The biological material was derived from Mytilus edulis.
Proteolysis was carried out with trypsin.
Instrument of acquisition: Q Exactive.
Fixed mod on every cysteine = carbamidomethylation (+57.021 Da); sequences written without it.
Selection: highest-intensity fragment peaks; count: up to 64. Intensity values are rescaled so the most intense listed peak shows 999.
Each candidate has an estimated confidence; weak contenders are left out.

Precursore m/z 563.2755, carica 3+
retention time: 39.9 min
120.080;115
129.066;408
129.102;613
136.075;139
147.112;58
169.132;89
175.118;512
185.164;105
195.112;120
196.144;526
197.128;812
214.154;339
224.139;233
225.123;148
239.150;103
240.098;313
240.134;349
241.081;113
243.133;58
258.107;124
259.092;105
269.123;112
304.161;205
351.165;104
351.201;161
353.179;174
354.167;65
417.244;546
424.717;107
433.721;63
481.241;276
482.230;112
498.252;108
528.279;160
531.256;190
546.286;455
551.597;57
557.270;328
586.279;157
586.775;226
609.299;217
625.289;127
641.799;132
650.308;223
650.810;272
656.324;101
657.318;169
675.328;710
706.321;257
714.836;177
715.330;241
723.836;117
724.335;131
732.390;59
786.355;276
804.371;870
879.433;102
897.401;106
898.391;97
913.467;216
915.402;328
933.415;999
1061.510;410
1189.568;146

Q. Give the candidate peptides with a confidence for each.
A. QIEQQKEEEELER
Estimated confidence: 0.99

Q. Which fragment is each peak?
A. y1 (175.118), y2 (304.161), y3 (417.244), y4 (546.286), y5 (675.328), y6 (804.371), y7 (933.415), y8 (1061.510), y8^2 (531.256), y9 (1189.568), y11^2 (723.836), y4-18 (528.279), y5-18 (657.318), y6-18 (786.355), y7-18 (915.402), y9-18^2 (586.279), y9-17^2 (586.775), y10-18^2 (650.308), y11-18^2 (714.836), y11-17^2 (715.330), b2-18 (224.139), b2-17 (225.123), b3-18 (353.179), b3-17 (354.167), b4-18 (481.241), b5-18 (609.299), b7-18^2 (433.721), a2 (214.154), p-18^3 (557.270), int EQ-18 (240.098), int EE-18 (241.081), int IE (243.133), int EQ (258.107), int EE (259.092), y10-18^2 M+1 (650.810), y11^2 M+1 (724.335)

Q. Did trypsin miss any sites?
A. The chain stayed uncut after K6, which makes 1.

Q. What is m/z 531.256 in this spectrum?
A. m/z 531.256 is y8^2: the last 8 residues (KEEEELER), charge 2+.